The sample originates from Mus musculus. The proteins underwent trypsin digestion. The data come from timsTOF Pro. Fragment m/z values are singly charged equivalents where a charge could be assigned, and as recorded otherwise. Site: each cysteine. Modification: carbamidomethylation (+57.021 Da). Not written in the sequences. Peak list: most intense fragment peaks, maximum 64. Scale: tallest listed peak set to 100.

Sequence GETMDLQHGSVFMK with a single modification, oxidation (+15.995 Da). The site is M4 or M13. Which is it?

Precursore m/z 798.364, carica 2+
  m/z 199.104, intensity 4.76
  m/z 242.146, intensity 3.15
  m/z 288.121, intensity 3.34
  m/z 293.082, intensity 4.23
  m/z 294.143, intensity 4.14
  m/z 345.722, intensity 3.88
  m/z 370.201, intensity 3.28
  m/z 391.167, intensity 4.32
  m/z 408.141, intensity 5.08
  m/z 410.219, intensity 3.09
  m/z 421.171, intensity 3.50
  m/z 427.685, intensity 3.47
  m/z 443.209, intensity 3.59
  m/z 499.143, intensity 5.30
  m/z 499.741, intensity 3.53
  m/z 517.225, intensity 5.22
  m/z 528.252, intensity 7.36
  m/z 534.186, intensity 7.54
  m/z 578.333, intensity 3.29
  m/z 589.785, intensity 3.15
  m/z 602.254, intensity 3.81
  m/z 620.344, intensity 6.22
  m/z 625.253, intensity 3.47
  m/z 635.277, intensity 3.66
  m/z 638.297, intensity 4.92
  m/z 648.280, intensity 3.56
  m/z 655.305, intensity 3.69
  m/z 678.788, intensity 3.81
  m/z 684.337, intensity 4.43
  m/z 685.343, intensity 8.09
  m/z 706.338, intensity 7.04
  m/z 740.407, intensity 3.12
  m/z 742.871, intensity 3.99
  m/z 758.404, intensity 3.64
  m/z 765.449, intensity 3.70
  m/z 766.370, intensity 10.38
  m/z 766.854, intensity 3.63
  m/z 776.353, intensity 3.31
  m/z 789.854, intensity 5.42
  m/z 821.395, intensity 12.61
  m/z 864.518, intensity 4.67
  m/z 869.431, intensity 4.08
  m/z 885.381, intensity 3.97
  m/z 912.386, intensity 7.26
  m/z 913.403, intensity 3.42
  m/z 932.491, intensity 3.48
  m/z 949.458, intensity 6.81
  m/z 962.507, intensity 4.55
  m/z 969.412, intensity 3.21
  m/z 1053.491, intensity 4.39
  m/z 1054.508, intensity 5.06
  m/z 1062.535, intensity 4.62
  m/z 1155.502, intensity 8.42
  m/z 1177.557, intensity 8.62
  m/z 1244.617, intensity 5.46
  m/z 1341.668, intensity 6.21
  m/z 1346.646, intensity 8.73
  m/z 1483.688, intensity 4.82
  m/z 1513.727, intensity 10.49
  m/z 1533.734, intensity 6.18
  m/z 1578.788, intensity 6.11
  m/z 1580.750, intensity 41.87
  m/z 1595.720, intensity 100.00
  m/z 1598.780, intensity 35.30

Site: M13. Peptide: GETMDLQHGSVFM(ox)K. M13 fits y7 at 821.395, b11 at 1155.502 and y10 at 1177.557; the alternative, M4, fails to.

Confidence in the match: 99%
Marked peaks:
  288.121 b3
  294.143 y2
  534.186 b5
  684.337 y6
  789.854 prec-NH3++
  821.395 y7
  912.386 b8
  949.458 y8
  969.412 b9
  1062.535 y9
  1155.502 b11
  1177.557 y10
  1595.720 prec